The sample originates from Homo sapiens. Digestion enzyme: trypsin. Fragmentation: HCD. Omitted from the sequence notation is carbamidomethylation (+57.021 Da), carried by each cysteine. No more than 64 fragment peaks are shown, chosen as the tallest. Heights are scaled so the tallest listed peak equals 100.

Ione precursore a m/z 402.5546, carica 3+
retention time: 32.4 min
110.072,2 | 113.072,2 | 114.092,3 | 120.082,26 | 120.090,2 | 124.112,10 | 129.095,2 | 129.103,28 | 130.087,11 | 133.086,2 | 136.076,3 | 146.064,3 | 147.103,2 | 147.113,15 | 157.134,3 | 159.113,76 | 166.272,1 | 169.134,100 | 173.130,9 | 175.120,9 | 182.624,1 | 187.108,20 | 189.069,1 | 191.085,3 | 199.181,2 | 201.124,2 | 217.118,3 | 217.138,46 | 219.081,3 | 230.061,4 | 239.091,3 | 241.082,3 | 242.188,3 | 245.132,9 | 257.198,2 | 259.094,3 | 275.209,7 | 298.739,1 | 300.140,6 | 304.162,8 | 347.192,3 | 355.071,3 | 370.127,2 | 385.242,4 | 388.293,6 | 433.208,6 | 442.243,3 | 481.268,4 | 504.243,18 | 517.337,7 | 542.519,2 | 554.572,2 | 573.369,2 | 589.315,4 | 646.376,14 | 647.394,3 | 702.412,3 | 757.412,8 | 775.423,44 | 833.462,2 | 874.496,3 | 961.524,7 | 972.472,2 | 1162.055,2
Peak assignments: y1 147.113, y2 275.209, y3 388.293, y4 517.337, y5 646.376, y6 775.423, y7 874.496, y8 961.524, y8²⁺ 481.268, b2 245.132, y1-H2O 129.103, y1-NH3 130.087, y2-H2O 257.198, y6-H2O 757.412, a2 217.138
Proposed peptides:
* LMSVEEELKK - near certain
Mods: none | Molecular formula: C52H92N12O18S | Calculated monoisotopic mass: 1204.6373 Da | Precursor mass error: +3.8 ppm | Explained intensity: 36% | Bonds covered: 8 of 9 | Protein match: Disabled homolog 2-interacting protein (DAB2IP, Q5VWQ8) | Residues: 1106-1115 | Species: Homo sapiens | Measured neutral mass: 1204.642 Da | Stretches of unproven order: L1-M2